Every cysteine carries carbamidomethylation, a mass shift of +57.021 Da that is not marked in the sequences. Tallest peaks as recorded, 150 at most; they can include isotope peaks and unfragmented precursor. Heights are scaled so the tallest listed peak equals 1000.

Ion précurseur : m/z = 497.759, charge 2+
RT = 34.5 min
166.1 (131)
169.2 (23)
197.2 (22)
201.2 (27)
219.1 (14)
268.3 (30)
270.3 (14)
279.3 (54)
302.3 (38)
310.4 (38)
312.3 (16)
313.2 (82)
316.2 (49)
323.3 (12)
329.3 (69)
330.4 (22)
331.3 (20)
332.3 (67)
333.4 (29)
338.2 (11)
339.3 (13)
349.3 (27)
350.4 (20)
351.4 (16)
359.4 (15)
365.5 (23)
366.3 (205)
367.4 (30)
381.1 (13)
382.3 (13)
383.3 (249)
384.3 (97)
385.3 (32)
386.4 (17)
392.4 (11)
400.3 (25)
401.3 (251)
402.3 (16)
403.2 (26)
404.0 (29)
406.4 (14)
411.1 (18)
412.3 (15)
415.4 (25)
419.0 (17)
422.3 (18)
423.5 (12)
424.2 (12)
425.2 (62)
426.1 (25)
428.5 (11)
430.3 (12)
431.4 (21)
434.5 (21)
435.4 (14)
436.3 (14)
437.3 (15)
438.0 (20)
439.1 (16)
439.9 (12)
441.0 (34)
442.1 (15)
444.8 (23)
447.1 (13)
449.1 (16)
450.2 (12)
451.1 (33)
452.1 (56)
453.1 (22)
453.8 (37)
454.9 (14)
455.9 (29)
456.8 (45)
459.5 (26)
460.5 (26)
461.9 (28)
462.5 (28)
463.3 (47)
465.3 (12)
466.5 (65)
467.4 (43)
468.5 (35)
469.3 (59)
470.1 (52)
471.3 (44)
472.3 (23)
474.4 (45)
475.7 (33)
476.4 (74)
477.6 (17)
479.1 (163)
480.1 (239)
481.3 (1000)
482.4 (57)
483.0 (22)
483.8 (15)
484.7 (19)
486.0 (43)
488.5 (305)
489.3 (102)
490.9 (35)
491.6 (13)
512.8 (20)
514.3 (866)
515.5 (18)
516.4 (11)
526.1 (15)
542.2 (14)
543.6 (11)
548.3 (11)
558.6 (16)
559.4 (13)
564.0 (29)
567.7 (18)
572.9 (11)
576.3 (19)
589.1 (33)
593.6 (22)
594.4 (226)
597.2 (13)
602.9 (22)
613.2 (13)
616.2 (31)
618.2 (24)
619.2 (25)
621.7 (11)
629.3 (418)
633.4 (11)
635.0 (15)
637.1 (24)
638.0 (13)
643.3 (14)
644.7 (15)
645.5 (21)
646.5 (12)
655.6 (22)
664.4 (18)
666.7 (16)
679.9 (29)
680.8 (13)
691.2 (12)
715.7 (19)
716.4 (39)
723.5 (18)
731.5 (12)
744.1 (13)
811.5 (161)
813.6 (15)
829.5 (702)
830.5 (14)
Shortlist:
- ASLEIDSLF 0.99
Mods: none | Molecular formula: C45H71N9O16 | Bond coverage: 5 of 8 | Organism: Homo sapiens | Specificity: one end was not made by the enzyme | Stretches of unproven order: A1-E4
Fragment matches: {"166.1": "y1", "279.3": "y2", "366.3": "y3", "367.4": "y3 13C", "383.3": "b4-18", "401.3": "b4", "402.3": "b4 13C", "481.3": "y4", "482.4": "y4 13C", "488.5": "prec-18(2+)", "514.3": "b5", "594.4": "y5", "629.3": "b6", "716.4": "b7", "811.5": "b8-18", "829.5": "b8", "830.5": "b8 13C"}

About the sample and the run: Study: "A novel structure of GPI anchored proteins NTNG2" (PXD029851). The sample is from Homo sapiens. The sample: strain: Expi293F; material: purified protein from PI-PLC-released cell supernatant; genotype: transient expression of HA-NTNG2; extract: HA affinity purification, in-gel chymotrypsin digest. Proteins were proteolysed with chymotrypsin. The spectra were recorded on LTQ Orbitrap Velos. Fragment m/z values are accurate only to about 0.5.